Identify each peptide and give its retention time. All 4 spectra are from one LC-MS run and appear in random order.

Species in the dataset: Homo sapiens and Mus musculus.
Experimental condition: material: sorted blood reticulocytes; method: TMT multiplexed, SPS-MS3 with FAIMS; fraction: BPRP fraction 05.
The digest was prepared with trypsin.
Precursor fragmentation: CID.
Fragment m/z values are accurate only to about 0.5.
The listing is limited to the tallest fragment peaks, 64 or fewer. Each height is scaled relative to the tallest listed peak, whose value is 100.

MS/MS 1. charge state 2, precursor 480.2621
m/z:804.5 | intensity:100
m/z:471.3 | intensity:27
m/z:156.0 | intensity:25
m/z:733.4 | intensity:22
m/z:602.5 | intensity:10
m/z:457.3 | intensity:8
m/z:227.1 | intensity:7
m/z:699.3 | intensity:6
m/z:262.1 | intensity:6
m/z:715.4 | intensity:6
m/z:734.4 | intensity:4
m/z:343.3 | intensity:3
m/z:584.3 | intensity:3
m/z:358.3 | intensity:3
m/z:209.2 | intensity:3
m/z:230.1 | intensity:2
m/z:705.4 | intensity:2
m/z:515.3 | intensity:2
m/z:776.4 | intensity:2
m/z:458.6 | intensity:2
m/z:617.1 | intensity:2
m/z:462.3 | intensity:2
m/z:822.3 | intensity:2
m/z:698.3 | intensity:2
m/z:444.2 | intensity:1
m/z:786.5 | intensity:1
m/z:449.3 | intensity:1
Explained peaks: 156.0 (y1 +H) | 227.1 (y2 +A) | 358.3 (y3 +M) | 343.3 (b1 +(tmt)-I) | 444.2 (b2 +T) | 515.3 (b3 +A) | 602.5 (b4 +S) | 733.4 (b5 +M) | 804.5 (b6 +A) | 209.2 (y2-H2O) | 584.3 (b4-H2O) | 715.4 (b5-H2O) | 705.4 (a5) | 471.3 (precursor-H2O^2) | 734.4 (b5 iso1)
Putative peptide: (tmt)-ITASMAH
Match probability: 99%
Other contenders: none in contention
Eluted at 14.9 min

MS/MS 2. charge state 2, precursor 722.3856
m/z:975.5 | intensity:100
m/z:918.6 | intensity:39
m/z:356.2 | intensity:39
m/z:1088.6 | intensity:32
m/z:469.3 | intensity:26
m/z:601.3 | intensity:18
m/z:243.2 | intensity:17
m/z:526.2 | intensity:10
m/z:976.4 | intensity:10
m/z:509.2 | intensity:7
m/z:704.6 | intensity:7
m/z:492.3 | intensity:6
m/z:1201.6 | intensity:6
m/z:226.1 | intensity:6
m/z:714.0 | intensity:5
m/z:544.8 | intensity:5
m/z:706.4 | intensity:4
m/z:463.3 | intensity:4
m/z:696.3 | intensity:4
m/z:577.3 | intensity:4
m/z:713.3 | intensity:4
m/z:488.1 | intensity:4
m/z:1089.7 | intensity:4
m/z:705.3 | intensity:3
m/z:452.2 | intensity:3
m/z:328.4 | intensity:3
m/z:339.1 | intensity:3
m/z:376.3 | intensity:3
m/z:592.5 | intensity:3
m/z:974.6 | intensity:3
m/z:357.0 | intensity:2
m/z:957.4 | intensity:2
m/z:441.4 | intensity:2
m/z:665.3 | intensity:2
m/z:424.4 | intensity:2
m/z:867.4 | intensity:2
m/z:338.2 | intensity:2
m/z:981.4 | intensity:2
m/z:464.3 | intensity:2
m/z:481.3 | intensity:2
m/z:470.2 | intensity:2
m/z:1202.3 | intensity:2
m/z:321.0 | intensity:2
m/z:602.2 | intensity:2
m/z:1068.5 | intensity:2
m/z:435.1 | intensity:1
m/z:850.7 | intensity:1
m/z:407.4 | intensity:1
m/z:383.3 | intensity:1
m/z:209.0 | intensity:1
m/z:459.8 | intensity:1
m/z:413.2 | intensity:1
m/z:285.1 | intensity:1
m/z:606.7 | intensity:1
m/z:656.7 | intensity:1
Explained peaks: 376.3 (y1 +K(tmt)) | 463.3 (y2 +S) | 577.3 (y3 +N) | 706.4 (y4 +E) | 918.6 (y6 +PD) | 975.5 (y7 +G) | 488.1 (y7^2) | 1088.6 (y8 +L) | 544.8 (y8^2) | 1201.6 (y9 +L) | 601.3 (y9^2) | 665.3 (y10^2 +Q) | 243.2 (b2 +NQ) | 356.2 (b3 +L) | 469.3 (b4 +L) | 526.2 (b5 +G) | 867.4 (b8 +PDE) | 1068.5 (b10 +NS) | 957.4 (y7-H2O) | 226.1 (b2-NH3) | 338.2 (b3-H2O) | 339.1 (b3-NH3) | 452.2 (b4-NH3) | 509.2 (b5-NH3) | 441.4 (a4) | 713.3 (precursor-H2O^2) | 357.0 (b3 iso1) | 464.3 (y2 iso1) | 470.2 (b4 iso1) | 976.4 (y7 iso1) | 1089.7 (y8 iso1)
Putative peptide: NQLLGPDENSK(tmt)
Match probability: 99%
Other contenders: none in contention
Eluted at 16.7 min

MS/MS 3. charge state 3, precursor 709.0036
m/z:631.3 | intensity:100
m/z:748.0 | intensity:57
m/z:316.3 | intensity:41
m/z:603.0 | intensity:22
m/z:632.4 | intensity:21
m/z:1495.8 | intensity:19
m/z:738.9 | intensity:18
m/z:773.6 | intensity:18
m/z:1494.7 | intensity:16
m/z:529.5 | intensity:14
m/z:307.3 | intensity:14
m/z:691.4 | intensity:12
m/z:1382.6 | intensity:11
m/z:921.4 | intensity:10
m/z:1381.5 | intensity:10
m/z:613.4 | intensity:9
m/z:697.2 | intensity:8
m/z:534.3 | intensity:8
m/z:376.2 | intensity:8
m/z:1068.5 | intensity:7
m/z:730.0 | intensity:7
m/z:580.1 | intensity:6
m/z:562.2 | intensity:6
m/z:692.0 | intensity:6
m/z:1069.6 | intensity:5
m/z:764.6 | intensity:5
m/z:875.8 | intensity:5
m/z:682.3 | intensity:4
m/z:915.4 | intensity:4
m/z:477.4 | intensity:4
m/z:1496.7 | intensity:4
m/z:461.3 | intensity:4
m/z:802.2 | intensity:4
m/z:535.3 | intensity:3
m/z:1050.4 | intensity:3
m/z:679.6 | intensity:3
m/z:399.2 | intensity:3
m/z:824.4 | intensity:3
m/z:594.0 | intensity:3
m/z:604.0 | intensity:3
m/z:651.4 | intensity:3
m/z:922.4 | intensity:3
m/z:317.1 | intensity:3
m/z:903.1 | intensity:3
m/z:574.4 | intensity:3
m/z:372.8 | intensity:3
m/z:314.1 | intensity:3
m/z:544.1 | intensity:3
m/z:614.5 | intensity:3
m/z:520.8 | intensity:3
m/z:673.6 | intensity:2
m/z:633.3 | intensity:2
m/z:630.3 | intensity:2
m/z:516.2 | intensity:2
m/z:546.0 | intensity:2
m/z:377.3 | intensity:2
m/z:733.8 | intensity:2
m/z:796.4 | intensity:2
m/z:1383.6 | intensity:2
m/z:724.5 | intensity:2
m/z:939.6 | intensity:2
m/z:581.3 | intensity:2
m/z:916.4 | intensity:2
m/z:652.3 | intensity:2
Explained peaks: 376.2 (y1 +K(tmt)) | 477.4 (y2 +T) | 534.3 (y3 +G) | 631.3 (y4 +P) | 316.3 (y4^2) | 372.8 (y5^2 +I) | 529.5 (y8^2 +PTD) | 603.0 (y9^2 +F) | 773.6 (y12^2 +PDE) | 580.1 (b6) | 921.4 (b9 +PDE) | 1068.5 (b10 +F) | 1381.5 (b13 +PTD) | 691.4 (b13^2) | 1494.7 (b14 +I) | 748.0 (b14^2) | 796.4 (b15^2 +P) | 613.4 (y4-H2O) | 562.2 (b6-H2O) | 1050.4 (b10-H2O) | 574.4 (b11-H2O^2) | 682.3 (b13-H2O^2) | 738.9 (b14-H2O^2) | 377.3 (y1 iso1) | 535.3 (y3 iso1) | 632.4 (y4 iso1) | 922.4 (b9 iso1) | 1069.6 (b10 iso1)
Putative peptide: SC(cam)GSSTPDEFPTDIPGTK(tmt)
Match probability: 99%
Other contenders: none in contention
Eluted at 43.5 min

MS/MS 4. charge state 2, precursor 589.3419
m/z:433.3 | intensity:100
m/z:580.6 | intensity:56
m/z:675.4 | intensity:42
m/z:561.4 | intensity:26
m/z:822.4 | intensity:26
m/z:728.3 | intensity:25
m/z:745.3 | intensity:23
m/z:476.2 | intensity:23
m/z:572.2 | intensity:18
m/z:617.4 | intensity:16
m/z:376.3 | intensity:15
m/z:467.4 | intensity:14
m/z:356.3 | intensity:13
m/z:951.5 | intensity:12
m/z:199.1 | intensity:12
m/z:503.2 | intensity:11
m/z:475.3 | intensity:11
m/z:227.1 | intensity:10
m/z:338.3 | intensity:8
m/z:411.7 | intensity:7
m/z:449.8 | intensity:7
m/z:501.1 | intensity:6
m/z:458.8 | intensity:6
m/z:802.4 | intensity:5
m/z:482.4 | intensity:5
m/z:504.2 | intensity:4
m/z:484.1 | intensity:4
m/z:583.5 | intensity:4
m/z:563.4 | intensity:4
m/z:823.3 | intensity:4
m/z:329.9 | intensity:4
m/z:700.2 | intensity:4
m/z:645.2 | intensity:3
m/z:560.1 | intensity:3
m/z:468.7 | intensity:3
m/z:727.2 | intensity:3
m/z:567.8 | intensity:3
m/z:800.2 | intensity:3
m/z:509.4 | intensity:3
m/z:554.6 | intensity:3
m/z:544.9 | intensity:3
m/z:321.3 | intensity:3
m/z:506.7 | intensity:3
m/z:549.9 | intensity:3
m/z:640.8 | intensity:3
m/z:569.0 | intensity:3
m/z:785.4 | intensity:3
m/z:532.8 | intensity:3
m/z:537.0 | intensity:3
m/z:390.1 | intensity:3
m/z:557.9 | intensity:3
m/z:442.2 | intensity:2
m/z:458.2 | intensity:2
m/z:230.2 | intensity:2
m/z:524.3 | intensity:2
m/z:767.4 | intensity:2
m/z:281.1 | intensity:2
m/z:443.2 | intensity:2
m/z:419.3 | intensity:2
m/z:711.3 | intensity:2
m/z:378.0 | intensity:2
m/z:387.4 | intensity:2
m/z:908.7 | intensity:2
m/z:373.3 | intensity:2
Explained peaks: 376.3 (y1 +K(tmt)) | 433.3 (y2 +G) | 561.4 (y3 +Q) | 675.4 (y4 +N) | 822.4 (y5 +F) | 411.7 (y5^2) | 951.5 (y6 +E) | 476.2 (y6^2) | 532.8 (y7^2 +L) | 227.1 (b2 +LL) | 356.3 (b3 +E) | 503.2 (b4 +F) | 617.4 (b5 +N) | 745.3 (b6 +Q) | 802.4 (b7 +G) | 467.4 (y6-H2O^2) | 728.3 (b6-NH3) | 785.4 (b7-NH3) | 199.1 (a2) | 475.3 (a4) | 338.3 (y4^2 or b3-H2O) | 580.6 (precursor-H2O^2) | 504.2 (b4 iso1) | 823.3 (y5 iso1)
Putative peptide: LLEFNQGK(tmt)
Match probability: 99%
Other contenders: none in contention
Eluted at 27.0 min